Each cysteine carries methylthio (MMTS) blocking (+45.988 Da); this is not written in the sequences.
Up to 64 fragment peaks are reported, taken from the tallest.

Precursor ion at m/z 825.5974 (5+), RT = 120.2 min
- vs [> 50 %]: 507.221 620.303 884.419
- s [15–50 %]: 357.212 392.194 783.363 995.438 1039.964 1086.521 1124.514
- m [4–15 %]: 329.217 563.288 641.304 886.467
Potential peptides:
#1 SVAVYSDPDKYSQHVTDADVSVPLHGTTAAQTYLDMNK (60%)
Observed mass: 4122.951 Da
Fragment matches: 392.194 y3; 507.221 y4; 620.303 y5; 783.363 y6; 884.419 y7; 357.212 b4; 1039.964 b19++; 995.438 y8-NH3; 1124.514 b21-NH3++; 329.217 a4

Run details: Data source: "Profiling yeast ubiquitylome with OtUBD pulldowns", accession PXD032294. The sample derives from Saccharomyces cerevisiae. Yeast grown in YPD to mid-log phase and lysed by cryogrinding with NEM. Lysate was native or urea-denatured, then pulled down with OtUBD or control resin and eluted with glycine pH 2.5. Proteins were MMTS-alkylated, trypsin-digested and analysed by LC-MS/MS on a Q Exactive. Protease used: trypsin. The spectra were recorded on Q Exactive.